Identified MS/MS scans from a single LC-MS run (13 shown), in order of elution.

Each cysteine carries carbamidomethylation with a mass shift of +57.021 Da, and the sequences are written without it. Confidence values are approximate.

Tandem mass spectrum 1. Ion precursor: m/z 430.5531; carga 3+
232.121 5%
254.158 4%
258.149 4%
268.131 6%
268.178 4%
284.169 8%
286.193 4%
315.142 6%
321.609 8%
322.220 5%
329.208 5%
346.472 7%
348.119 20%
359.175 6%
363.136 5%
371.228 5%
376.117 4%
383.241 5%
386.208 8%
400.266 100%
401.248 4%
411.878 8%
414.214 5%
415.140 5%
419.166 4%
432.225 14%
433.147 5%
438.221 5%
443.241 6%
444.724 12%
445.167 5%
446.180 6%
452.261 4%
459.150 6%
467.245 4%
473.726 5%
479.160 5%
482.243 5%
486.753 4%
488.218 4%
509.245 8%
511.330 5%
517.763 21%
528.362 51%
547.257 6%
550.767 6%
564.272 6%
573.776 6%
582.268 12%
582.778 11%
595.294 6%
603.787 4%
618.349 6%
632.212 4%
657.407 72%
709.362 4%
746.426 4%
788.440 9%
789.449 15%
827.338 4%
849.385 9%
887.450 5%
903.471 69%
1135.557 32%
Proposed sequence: GPTMDMEKPKR [90%]
Elemental formula: C53H92N16O17S2; Monoisotopic mass: 1288.6268 Da; Matched intensity: 57%; Taxon: Brucella abortus; Order taken from the database: G1-P2, P9-R11
Identified fragments: 400.266 -> y3, 657.407 -> y5, 903.471 -> y7, 528.362 -> y4, 1135.557 -> y9, 517.763 -> y8++, 788.440 -> y6, 509.245 -> y8-NH3++, 386.208 -> y6-NH3++, 443.241 -> y7-H2O++, 329.208 -> y5++, 383.241 -> y3-NH3, 479.160 -> int(TMDM), 511.330 -> y4-NH3, 286.193 -> y2-NH3, 376.117 -> int(DME)

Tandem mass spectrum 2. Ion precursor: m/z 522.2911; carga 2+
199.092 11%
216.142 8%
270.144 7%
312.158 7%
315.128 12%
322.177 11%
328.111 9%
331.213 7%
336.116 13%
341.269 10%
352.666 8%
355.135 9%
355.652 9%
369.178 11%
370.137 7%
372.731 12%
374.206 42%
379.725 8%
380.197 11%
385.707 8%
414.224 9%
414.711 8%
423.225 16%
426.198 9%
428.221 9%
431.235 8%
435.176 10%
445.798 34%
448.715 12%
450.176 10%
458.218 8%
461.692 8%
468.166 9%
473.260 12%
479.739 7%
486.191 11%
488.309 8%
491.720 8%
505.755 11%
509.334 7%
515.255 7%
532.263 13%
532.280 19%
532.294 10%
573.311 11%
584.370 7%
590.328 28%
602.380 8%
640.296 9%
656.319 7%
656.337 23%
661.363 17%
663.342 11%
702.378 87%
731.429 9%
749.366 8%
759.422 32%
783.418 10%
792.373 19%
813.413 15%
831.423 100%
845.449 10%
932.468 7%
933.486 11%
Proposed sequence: VLEGIDAAQK [90%]
Elemental formula: C45H78N12O16; Monoisotopic mass: 1042.5659 Da; Matched intensity: 25%; Taxon: Brucella abortus; Order taken from the database: V1-L2, G4-I5, D6-K10
Identified fragments: 831.423 -> y8, 702.378 -> y7, 532.280 -> y5, 813.413 -> y8-H2O, 515.255 -> y5-NH3

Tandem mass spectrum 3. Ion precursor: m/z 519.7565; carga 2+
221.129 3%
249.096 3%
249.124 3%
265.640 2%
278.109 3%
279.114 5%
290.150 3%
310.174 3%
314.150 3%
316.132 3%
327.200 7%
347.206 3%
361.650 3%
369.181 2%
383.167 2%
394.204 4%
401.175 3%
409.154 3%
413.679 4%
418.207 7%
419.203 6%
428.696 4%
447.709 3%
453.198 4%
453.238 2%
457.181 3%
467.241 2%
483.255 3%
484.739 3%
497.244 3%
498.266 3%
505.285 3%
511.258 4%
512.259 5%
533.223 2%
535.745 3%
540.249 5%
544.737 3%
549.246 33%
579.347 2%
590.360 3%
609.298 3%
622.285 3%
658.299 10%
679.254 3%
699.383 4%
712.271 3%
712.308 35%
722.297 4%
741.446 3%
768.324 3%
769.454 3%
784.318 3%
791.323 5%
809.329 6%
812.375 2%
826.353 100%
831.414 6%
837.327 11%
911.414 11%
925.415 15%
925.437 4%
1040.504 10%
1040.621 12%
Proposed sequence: LVNYMQDR [99%]
Elemental formula: C44H71N13O14S; Monoisotopic mass: 1037.4964 Da; Matched intensity: 51%; Taxon: Brucella abortus; Order taken from the database: D7-R8
Identified fragments: 826.353 -> y6, 712.308 -> y5, 549.246 -> y4, 925.415 -> y7, 327.200 -> b3, 418.207 -> y3, 809.329 -> y6-NH3, 413.679 -> y6++, 409.154 -> int(NYM), 401.175 -> y3-NH3, 310.174 -> b3-NH3, 290.150 -> y2

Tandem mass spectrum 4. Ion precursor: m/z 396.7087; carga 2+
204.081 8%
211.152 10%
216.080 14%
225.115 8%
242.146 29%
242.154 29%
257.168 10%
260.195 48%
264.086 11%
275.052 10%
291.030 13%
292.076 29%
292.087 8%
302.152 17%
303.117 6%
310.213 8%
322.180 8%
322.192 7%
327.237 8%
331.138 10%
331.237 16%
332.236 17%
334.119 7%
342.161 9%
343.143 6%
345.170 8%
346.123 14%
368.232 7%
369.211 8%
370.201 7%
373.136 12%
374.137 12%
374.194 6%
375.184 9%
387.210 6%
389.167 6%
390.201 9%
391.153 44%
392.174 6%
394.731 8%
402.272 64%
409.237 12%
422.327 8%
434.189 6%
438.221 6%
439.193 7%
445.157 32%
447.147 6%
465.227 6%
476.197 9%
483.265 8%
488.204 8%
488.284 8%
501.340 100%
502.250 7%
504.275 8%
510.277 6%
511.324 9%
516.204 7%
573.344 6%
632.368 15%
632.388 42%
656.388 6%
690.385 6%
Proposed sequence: CMVAALK [99%]
Elemental formula: C33H61N9O9S2; Monoisotopic mass: 791.4034 Da; Matched intensity: 42%; Taxon: Brucella abortus; Order taken from the database: L6-K7
Identified fragments: 501.340 -> y5, 402.272 -> y4, 260.195 -> y2, 391.153 -> b3, 632.388 -> y6, 292.076 -> b2, 302.152 -> int(MVA), 331.237 -> y3, 373.136 -> b3-H2O, 264.086 -> a2

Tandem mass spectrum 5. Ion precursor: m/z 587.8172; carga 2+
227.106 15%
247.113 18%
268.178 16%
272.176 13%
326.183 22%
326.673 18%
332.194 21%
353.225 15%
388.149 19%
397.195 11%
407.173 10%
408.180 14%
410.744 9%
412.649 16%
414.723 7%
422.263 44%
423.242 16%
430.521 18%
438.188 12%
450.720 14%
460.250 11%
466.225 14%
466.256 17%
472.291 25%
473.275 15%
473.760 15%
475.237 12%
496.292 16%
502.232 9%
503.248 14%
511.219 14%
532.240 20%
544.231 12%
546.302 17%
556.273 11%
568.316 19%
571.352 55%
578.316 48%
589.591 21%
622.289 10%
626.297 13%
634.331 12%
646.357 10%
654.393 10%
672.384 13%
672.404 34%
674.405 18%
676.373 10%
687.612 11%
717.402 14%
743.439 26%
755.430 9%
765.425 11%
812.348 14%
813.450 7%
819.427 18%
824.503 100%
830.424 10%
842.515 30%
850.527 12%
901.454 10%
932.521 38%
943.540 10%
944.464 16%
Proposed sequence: NQIM[Oxidation]VLQGQK [90%]
Elemental formula: C49H87N15O16S; Monoisotopic mass: 1173.6176 Da; Matched intensity: 11%; Taxon: Brucella abortus; Order taken from the database: N1-Q2, V5-L6, G8-K10
Identified fragments: 932.521 -> y8, 672.404 -> y6, 332.194 -> y3, 819.427 -> y7, 460.250 -> y4

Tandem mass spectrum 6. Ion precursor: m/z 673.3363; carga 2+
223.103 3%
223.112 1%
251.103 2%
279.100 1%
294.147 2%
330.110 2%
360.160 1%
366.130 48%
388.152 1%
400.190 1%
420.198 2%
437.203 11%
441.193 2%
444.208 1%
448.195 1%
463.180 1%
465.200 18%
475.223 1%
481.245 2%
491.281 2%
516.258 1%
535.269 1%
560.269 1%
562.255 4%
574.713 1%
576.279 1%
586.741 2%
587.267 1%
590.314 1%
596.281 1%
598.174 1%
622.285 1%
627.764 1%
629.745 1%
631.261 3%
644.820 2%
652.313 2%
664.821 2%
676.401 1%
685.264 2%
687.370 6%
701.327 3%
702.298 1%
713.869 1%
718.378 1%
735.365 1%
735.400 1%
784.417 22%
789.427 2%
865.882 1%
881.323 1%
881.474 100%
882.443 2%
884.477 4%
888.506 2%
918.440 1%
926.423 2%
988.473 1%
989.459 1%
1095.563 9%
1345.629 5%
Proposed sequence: SYDVPPPGGESLK [99%]
Elemental formula: C60H92N14O21; Monoisotopic mass: 1344.6561 Da; Matched intensity: 74%; Taxon: Brucella abortus; Order taken from the database: S1-Y2, G8-K13
Identified fragments: 881.474 -> y9, 366.130 -> b3, 784.417 -> y8, 465.200 -> b4, 437.203 -> a4, 1095.563 -> y11, 687.370 -> y7, 562.255 -> b5, 251.103 -> b2, 664.821 -> precursor-NH3++, 475.223 -> int(YDVP), 223.112 -> a2, 279.100 -> int(YD), 590.314 -> y6

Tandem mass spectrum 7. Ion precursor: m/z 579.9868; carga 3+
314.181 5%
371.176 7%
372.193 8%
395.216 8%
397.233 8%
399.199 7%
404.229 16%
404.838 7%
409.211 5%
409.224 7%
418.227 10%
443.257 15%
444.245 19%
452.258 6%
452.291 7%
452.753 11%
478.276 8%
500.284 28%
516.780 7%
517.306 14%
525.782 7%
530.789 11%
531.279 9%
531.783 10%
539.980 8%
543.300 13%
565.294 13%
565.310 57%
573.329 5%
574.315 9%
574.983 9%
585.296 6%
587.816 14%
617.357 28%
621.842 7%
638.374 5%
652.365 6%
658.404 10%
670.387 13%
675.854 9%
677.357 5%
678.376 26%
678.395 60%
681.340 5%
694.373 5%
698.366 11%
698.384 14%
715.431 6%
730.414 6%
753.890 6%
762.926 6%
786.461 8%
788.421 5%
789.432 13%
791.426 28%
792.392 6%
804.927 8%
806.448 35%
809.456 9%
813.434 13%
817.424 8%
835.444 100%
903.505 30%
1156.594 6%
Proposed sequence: ITERPTHPQLSFVGR [99%]
Elemental formula: C77H124N24O22; Monoisotopic mass: 1736.9322 Da; Matched intensity: 47%; Taxon: Brucella abortus; Order taken from the database: I1-R4, P5-T6, F12-R15
Identified fragments: 835.444 -> b7, 678.395 -> y6, 565.310 -> y5, 806.448 -> y7, 903.505 -> y8, 500.284 -> b4, 698.384 -> b6, 789.432 -> y7-NH3, 670.387 -> a6, 418.227 -> b7++, 574.315 -> precursor-NH3+++, 395.216 -> y7-NH3++, 478.276 -> y4, 409.224 -> b7-H2O++, 753.890 -> y13-NH3++, 452.258 -> y8++, 314.181 -> y3-NH3

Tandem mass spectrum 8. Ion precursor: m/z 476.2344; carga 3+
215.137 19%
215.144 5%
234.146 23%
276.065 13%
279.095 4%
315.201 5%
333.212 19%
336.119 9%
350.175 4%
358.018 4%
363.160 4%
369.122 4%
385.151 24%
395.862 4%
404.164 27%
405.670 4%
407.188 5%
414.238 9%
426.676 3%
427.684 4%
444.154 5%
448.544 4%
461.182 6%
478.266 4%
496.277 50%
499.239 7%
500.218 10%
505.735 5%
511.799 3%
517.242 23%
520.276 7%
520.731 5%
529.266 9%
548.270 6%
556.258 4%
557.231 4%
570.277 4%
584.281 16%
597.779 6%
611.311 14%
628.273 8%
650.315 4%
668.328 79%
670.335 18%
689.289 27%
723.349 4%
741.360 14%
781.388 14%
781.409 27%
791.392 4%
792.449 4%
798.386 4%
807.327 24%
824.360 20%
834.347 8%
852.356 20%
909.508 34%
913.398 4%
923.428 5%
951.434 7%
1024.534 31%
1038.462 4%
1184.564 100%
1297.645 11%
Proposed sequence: EICDKLGDYVSK [99%]
Elemental formula: C61H99N15O22S; Monoisotopic mass: 1425.6810 Da; Matched intensity: 63%; Taxon: Brucella abortus; Order taken from the database: S11-K12
Identified fragments: 1184.564 -> y10, 668.328 -> y6, 496.277 -> y4, 909.508 -> y8, 1024.534 -> y9, 781.409 -> y7, 385.151 -> b3-H2O, 234.146 -> y2, 517.242 -> int(ICDK), 333.212 -> y3, 215.137 -> a2, 584.281 -> y10-NH3++, 611.311 -> y5, 741.360 -> b6-H2O, 276.065 -> int(CD), 1297.645 -> y11, 414.238 -> int(DKLG), 336.119 -> int(GDY), 628.273 -> b5-H2O, 315.201 -> y3-H2O, 913.398 -> b8-H2O, 478.266 -> y4-H2O, 650.315 -> y6-H2O, 798.386 -> b7-H2O

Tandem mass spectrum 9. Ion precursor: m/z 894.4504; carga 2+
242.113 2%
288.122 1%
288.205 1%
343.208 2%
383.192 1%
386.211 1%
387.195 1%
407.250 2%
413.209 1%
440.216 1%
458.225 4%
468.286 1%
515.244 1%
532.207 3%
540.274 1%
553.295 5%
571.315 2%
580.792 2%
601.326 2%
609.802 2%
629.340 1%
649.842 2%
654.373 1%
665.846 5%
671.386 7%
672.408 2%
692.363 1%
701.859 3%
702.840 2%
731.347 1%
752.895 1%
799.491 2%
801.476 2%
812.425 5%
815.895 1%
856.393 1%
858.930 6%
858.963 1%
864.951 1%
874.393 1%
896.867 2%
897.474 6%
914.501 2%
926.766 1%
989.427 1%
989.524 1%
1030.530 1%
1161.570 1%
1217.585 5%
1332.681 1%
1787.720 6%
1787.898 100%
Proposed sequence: ASEVAIGMDDKPSQALR [99%]
Elemental formula: C74H126N22O27S; Monoisotopic mass: 1786.8883 Da; Matched intensity: 73%; Taxon: Brucella abortus; Order taken from the database: S2-E3, M8-D9, P12-A15, L16-R17
Identified fragments: 1787.898 -> precursor, 671.386 -> y6, 858.930 -> y16++, 897.474 -> y8-NH3, 665.846 -> y12++, 1217.585 -> y11, 553.295 -> b6-H2O, 458.225 -> b5, 571.315 -> b6, 914.501 -> y8, 580.792 -> y10++, 799.491 -> y7, 288.205 -> y2, 989.427 -> b10, 856.393 -> b9-H2O, 288.122 -> b3, 874.393 -> b9, 387.195 -> b4, 440.216 -> b5-H2O, 692.363 -> y13-H2O++

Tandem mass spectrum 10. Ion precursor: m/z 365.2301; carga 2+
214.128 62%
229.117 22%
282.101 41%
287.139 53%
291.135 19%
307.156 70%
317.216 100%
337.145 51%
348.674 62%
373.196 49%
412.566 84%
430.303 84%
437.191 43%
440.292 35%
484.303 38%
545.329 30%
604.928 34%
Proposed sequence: AIDLGLK [95%]
Elemental formula: C33H60N8O10; Monoisotopic mass: 728.4432 Da; Matched intensity: 24%; Taxon: Brucella abortus; Order taken from the database: A1-I2, G5-K7
Identified fragments: 317.216 -> y3, 430.303 -> y4, 545.329 -> y5

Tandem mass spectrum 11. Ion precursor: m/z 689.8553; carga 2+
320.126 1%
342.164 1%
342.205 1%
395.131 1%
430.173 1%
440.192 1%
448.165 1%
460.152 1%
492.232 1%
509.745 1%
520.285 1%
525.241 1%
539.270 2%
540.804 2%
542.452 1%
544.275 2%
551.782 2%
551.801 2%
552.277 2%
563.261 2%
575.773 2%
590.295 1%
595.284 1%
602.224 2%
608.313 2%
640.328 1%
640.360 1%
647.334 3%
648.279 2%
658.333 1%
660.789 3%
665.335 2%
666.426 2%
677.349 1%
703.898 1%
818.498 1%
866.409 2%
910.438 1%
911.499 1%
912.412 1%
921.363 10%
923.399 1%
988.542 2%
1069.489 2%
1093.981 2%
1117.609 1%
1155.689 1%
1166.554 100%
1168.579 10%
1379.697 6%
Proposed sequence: VIPGFM[Oxidation]AQTGDVK [90%]
Elemental formula: C61H99N15O19S; Monoisotopic mass: 1377.6962 Da; Matched intensity: 55%; Taxon: Brucella abortus; Order taken from the database: G4-A7, Q8-K13
Identified fragments: 1166.554 -> y11, 647.334 -> y6, 648.279 -> int(PGFM[Oxidation]AQ), 1069.489 -> y10, 640.328 -> y12++

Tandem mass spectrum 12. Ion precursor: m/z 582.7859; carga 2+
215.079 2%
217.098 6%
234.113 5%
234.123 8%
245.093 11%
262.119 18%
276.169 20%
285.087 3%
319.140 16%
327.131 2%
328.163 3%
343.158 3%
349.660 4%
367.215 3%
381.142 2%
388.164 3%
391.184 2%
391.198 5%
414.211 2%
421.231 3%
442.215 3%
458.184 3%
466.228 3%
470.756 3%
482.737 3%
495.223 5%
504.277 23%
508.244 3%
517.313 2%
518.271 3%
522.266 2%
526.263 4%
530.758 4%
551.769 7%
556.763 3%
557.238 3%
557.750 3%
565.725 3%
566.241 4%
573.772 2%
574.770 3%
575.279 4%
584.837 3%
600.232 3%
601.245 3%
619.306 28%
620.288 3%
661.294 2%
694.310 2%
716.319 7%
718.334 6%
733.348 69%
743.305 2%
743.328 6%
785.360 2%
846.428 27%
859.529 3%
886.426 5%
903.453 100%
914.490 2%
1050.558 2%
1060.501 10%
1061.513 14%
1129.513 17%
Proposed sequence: NFGLNDLDTR [99%]
Elemental formula: C49H77N15O18; Monoisotopic mass: 1163.5571 Da; Matched intensity: 64%; Taxon: Brucella abortus; Order taken from the database: N1-F2, T9-R10
Identified fragments: 903.453 -> y8, 733.348 -> y6, 619.306 -> y5, 846.428 -> y7, 504.277 -> y4, 276.169 -> y2, 262.119 -> b2, 319.140 -> b3, 245.093 -> b2-NH3, 234.123 -> a2, 716.319 -> y6-NH3, 391.198 -> y3, 886.426 -> y8-NH3, 661.294 -> b6, 414.211 -> b4-H2O

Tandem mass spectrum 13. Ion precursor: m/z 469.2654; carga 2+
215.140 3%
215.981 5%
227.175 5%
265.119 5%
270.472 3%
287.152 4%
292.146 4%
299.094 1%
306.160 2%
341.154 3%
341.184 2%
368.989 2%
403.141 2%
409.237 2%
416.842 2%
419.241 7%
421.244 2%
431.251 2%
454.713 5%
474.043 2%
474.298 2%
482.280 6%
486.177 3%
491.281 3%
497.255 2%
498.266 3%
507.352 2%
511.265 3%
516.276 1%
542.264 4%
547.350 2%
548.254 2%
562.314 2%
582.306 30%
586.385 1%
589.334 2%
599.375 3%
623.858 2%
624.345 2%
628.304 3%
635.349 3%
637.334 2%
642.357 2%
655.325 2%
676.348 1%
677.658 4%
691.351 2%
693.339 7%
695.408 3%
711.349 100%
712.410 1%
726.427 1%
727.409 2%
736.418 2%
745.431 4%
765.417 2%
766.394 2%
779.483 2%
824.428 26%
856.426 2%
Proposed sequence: LLEYLMR [99%]
Elemental formula: C43H72N10O11S; Monoisotopic mass: 936.5103 Da; Matched intensity: 57%; Taxon: Brucella abortus; Order taken from the database: M6-R7
Identified fragments: 711.349 -> y5, 582.306 -> y4, 824.428 -> y6, 693.339 -> y5-H2O, 419.241 -> y3, 227.175 -> b2, 306.160 -> y2

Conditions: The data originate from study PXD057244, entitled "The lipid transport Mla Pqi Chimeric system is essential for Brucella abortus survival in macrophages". The sample analysed here came from Brucella abortus. Experimental condition: material: cell lysate; extract: Strep-tag affinity pull-down of MpcA (MagStrep XT beads). Protease for the digest: trypsin. Tandem mass spectra were obtained on timsTOF Pro.